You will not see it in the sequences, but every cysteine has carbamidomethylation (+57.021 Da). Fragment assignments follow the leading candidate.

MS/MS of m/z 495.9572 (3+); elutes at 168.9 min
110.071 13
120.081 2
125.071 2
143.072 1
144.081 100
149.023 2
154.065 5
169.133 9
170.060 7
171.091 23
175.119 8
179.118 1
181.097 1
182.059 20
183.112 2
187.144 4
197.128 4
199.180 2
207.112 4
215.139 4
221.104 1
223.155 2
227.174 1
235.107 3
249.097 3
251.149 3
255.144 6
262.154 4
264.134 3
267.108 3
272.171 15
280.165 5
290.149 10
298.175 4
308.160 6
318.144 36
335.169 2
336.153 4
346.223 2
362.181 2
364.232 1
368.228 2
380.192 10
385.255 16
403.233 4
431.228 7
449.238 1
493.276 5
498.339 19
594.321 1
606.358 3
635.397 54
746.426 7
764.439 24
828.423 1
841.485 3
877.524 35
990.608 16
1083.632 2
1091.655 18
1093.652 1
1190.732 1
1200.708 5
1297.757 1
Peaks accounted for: none
Possible sequences: unassigned
Neutral mass: 1484.850 Da

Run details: The specimen is from Schistosoma mansoni. Recorded for this sample: material: male posterior third (back end); time: adult, 45 days after mouse infection; sex: male. Protease: trypsin.